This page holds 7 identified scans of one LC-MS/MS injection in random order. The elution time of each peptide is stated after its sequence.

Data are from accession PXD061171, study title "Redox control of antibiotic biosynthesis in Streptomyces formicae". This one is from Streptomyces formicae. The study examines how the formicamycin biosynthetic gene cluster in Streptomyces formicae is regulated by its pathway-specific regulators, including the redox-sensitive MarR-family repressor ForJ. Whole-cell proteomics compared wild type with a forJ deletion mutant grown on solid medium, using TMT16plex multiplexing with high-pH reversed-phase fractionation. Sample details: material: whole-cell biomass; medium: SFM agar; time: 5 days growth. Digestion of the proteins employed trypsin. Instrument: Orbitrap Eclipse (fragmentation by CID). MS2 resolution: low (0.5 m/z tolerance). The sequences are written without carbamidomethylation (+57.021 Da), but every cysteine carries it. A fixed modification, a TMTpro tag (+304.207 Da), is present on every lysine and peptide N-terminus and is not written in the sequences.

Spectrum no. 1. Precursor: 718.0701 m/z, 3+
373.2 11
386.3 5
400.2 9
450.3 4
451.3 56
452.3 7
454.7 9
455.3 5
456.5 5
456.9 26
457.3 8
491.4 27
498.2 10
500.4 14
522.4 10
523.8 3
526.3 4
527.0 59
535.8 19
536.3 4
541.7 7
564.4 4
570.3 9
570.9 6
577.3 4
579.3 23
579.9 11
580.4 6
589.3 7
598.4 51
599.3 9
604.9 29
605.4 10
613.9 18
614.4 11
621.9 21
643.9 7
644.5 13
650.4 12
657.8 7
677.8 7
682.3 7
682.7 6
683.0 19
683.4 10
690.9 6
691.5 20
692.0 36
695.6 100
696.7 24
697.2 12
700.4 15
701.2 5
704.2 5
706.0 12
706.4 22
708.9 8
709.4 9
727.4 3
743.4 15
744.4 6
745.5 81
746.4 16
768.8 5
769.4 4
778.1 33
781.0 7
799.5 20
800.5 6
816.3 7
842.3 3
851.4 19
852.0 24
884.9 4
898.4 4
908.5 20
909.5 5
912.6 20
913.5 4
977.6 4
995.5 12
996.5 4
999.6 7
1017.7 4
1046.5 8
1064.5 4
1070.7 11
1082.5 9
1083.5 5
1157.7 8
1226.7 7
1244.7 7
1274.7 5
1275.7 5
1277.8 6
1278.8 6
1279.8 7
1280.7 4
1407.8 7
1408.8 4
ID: GIGGPILSASSYFM(ox)K
Reliability: 0.99
Also possible: none in contention
Labelled peaks: {"373.2": "y3(2+)", "451.3": "y1", "452.3": "y1 iso1", "454.7": "y4(2+)", "456.9": "b7(2+)", "491.4": "b8-H2O(2+)", "500.4": "b8(2+)", "527.0": "b9-H2O(2+)", "535.8": "b9(2+)", "570.3": "b10-H2O(2+)", "577.3": "y7(2+)", "579.3": "b10(2+)", "589.3": "b4", "598.4": "y2", "599.3": "y2 iso1", "613.9": "b11-H2O(2+)", "695.6": "b12-H2O(2+)", "727.4": "y3-H2O", "745.5": "y3", "746.4": "y3 iso1", "778.1": "b13(2+)", "799.5": "b6", "800.5": "b6 iso1", "851.4": "b14(2+)", "908.5": "y4", "909.5": "y4 iso1", "912.6": "b7", "913.5": "b7 iso1", "977.6": "y5-H2O", "995.5": "y5", "996.5": "y5 iso1", "999.6": "b8", "1064.5": "y6-H2O", "1070.7": "b9", "1082.5": "y6", "1083.5": "y6 iso1", "1157.7": "b10", "1226.7": "b11-H2O", "1244.7": "b11", "1407.8": "b12", "1408.8": "b12 iso1"}
Eluted at 88.1 min

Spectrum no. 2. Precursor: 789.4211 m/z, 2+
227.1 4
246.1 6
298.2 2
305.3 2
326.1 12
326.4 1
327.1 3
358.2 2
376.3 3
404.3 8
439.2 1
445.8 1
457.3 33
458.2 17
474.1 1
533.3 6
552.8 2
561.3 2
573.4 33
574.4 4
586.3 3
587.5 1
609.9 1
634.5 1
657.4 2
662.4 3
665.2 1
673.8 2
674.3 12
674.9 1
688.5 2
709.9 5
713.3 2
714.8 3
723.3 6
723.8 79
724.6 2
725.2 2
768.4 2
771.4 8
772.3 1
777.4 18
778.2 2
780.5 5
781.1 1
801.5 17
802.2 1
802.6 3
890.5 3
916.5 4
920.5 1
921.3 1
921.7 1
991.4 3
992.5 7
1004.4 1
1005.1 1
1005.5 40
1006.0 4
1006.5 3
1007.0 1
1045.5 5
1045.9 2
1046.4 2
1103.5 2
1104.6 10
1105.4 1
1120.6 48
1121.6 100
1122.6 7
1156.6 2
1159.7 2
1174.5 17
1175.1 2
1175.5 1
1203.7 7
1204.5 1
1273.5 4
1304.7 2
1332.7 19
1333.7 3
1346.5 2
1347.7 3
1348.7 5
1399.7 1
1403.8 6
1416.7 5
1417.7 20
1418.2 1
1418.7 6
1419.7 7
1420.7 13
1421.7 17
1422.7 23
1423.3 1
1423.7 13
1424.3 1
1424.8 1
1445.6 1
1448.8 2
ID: VEEDLDVVEAR
Reliability: 0.99
Also possible: none in contention
Labelled peaks: {"246.1": "y2", "376.3": "a1", "404.3": "b1", "457.3": "y4-NH3", "533.3": "b2", "573.4": "y5", "574.4": "y5 iso1", "662.4": "b3", "777.4": "b4", "780.5": "parent-H2O(2+)", "801.5": "y7", "890.5": "b5", "916.5": "y8", "1005.5": "b6", "1045.5": "y9", "1104.6": "b7", "1156.6": "y10-H2O", "1174.5": "y10", "1203.7": "b8", "1204.5": "b8 iso1", "1304.7": "a9", "1332.7": "b9", "1333.7": "b9 iso1", "1403.8": "b10"}
Eluted at 69.0 min

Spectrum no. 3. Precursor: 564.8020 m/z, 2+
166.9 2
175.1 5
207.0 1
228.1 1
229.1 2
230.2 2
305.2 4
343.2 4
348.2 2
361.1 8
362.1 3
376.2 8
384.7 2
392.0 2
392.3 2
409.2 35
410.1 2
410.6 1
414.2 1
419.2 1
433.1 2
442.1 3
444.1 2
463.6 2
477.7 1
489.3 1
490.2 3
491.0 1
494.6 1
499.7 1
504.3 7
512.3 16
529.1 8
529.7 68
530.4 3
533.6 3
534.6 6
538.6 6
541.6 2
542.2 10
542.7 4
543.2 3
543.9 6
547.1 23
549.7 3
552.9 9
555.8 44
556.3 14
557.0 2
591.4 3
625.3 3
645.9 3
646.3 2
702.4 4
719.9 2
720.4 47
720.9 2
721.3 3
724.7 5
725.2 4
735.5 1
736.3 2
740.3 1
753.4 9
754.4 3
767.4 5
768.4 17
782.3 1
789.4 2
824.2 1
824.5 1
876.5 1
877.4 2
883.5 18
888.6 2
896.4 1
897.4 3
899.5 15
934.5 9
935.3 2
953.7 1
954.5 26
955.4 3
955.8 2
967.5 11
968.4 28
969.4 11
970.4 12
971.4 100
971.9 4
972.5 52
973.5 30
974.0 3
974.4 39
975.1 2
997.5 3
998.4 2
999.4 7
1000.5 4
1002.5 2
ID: AQSEYAR
Reliability: 0.99
Also possible: none in contention
Labelled peaks: {"175.1": "y1", "229.1": "y2-NH3", "376.2": "b1", "409.2": "y3", "410.1": "y3 iso1", "504.3": "b2", "555.8": "parent-H2O(2+)", "591.4": "b3", "625.3": "y5", "702.4": "b4-H2O", "720.4": "b4", "736.3": "y6-NH3", "753.4": "y6", "754.4": "y6 iso1", "883.5": "b5", "954.5": "b6", "955.4": "b6 iso1"}
Eluted at 31.6 min

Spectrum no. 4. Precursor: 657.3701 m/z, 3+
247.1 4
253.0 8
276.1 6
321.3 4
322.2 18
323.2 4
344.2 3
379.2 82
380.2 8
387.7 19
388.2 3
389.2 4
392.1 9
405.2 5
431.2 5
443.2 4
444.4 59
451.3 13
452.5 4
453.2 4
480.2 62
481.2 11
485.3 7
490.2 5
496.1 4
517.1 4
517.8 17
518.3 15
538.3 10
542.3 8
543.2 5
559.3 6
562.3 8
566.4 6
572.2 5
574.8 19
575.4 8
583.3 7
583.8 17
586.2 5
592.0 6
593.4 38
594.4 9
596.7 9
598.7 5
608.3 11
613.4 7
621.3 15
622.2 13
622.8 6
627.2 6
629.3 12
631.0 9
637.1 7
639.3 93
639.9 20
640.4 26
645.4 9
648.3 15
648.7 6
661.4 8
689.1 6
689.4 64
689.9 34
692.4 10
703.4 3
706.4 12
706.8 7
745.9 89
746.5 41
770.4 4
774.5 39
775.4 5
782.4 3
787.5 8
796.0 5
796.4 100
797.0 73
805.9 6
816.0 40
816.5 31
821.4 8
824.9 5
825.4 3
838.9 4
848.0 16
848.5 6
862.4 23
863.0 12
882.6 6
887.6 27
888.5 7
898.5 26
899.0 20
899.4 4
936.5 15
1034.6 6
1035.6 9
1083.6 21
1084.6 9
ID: EGAVLIFDEVITGFR
Reliability: 0.99
Also possible: none in contention
Labelled peaks: {"322.2": "y2", "379.2": "y3", "380.2": "y3 iso1", "444.4": "b6(2+)", "480.2": "y4", "481.2": "y4 iso1", "517.8": "b7(2+)", "542.3": "y9(2+)", "562.3": "b3", "593.4": "y5", "594.4": "y5 iso1", "631.0": "b9-H2O(2+)", "639.9": "b9(2+)", "661.4": "b4", "689.4": "b10(2+)", "692.4": "y6", "745.9": "b11(2+)", "774.5": "b5", "775.4": "b5 iso1", "787.5": "b12-H2O(2+)", "796.4": "b12(2+)", "816.0": "b13-H2O(2+)", "821.4": "y7", "887.6": "b6", "888.5": "b6 iso1", "898.5": "b14(2+)", "936.5": "y8", "1034.6": "b7", "1083.6": "y9", "1084.6": "y9 iso1"}
Eluted at 112.5 min

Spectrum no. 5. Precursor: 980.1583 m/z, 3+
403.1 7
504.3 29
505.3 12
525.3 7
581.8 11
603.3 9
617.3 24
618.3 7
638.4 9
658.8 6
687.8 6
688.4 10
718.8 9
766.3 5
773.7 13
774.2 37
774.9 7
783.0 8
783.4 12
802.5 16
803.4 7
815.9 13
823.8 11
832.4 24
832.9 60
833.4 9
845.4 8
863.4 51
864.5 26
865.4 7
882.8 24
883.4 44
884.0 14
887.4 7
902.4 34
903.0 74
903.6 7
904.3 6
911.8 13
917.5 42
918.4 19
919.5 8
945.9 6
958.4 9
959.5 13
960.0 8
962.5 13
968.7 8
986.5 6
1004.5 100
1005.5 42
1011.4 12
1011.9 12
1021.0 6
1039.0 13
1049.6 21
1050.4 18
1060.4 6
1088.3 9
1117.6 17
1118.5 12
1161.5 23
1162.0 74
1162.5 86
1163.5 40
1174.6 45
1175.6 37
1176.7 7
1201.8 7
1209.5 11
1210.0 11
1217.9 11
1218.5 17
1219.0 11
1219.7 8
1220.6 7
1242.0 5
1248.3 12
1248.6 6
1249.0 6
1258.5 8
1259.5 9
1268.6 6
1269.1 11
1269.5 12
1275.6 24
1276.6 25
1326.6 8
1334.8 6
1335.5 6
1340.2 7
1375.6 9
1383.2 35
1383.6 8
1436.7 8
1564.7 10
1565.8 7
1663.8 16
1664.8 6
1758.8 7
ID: ADEGSVWIGDTEVTGLSDNALTDLR
Reliability: 0.99
Also possible: none in contention
Labelled peaks: {"403.1": "y3", "504.3": "y4", "505.3": "y4 iso1", "617.3": "y5", "618.3": "y5 iso1", "638.4": "y12(2+)", "687.8": "y13(2+)", "688.4": "y6", "774.2": "b12-H2O(2+)", "783.0": "b12(2+)", "802.5": "y7", "803.4": "y7 iso1", "832.4": "b13(2+)", "845.4": "b6-H2O", "863.4": "b6", "864.5": "b6 iso1", "882.8": "b14(2+)", "902.4": "b15-H2O(2+)", "911.8": "b15(2+)", "917.5": "y8", "918.4": "y8 iso1", "986.5": "y9-H2O", "1004.5": "y9", "1005.5": "y9 iso1", "1011.9": "b17(2+)", "1049.6": "b7", "1050.4": "b7 iso1", "1088.3": "y20(2+)", "1117.6": "y10", "1118.5": "y10 iso1", "1162.0": "b20(2+)", "1162.5": "b8", "1163.5": "b8 iso1", "1174.6": "y11", "1175.6": "y11 iso1", "1218.5": "b21(2+)", "1269.1": "b22(2+)", "1275.6": "y12", "1326.6": "b23(2+)", "1334.8": "b10", "1383.2": "b24(2+)", "1564.7": "b12", "1565.8": "b12 iso1", "1663.8": "b13", "1664.8": "b13 iso1", "1758.8": "y17-H2O"}
Eluted at 92.0 min

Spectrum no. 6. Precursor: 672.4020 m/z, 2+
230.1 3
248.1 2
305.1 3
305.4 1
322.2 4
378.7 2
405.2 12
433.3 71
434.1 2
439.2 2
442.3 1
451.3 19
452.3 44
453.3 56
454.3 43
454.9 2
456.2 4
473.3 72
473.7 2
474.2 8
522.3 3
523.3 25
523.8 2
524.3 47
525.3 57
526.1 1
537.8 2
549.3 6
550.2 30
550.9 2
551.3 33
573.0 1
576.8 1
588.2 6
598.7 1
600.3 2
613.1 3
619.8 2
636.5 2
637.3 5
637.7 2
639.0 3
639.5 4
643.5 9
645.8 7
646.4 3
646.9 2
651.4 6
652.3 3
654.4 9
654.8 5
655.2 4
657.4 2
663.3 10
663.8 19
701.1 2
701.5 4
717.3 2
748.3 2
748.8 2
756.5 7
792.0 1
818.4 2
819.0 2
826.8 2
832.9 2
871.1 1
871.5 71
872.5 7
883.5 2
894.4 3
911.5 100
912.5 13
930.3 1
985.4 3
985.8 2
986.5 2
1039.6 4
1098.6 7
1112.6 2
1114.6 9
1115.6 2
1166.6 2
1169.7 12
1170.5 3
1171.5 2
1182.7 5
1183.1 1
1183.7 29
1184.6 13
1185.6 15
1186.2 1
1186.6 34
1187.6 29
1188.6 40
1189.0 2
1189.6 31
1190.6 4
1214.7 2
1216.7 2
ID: QPLLDNIAR
Reliability: 0.99
Also possible: none in contention
Labelled peaks: {"405.2": "a1", "433.3": "b1", "434.1": "b1 iso1", "473.3": "y4", "588.2": "y5", "643.5": "b3", "663.3": "parent-H2O(2+)", "756.5": "b4", "871.5": "b5", "872.5": "b5 iso1", "894.4": "y8-NH3", "911.5": "y8", "912.5": "y8 iso1", "985.4": "b6", "1098.6": "b7", "1169.7": "b8"}
Eluted at 67.7 min

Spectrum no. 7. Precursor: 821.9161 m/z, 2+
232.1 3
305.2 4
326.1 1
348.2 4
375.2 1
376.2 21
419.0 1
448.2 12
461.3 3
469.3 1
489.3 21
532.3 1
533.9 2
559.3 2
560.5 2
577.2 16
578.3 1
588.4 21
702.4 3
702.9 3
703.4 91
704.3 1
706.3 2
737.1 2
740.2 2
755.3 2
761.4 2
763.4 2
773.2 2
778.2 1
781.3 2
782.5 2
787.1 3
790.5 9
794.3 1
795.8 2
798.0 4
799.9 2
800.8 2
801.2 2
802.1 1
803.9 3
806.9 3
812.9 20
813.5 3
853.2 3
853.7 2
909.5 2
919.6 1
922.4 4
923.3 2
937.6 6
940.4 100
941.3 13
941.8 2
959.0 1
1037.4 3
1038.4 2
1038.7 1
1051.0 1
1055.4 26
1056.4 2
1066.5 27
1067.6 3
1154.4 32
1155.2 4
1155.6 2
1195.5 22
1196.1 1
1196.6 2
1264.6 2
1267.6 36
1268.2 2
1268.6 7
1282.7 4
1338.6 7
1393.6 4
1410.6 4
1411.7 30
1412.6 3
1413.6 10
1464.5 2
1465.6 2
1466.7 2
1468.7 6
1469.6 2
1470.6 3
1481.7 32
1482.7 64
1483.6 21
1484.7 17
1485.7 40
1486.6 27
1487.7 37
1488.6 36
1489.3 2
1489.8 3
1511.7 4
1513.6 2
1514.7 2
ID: ALVDSFEESEGR
Reliability: 0.99
Also possible: none in contention
Labelled peaks: {"232.1": "y2", "348.2": "a1", "376.2": "b1", "448.2": "y4", "461.3": "a2", "489.3": "b2", "559.3": "y5-H2O", "577.2": "y5", "578.3": "y5 iso1", "588.4": "b3", "703.4": "b4", "704.3": "b4 iso1", "706.3": "y6", "790.5": "b5", "812.9": "parent-H2O(2+)", "922.4": "y8-H2O", "937.6": "b6", "940.4": "y8", "941.3": "y8 iso1", "1037.4": "y9-H2O", "1055.4": "y9", "1056.4": "y9 iso1", "1066.5": "b7", "1067.6": "b7 iso1", "1154.4": "y10", "1195.5": "b8", "1264.6": "b9-H2O", "1267.6": "y11", "1282.7": "b9", "1393.6": "b10-H2O", "1411.7": "b10", "1412.6": "b10 iso1", "1468.7": "b11", "1469.6": "b11 iso1"}
Eluted at 68.2 min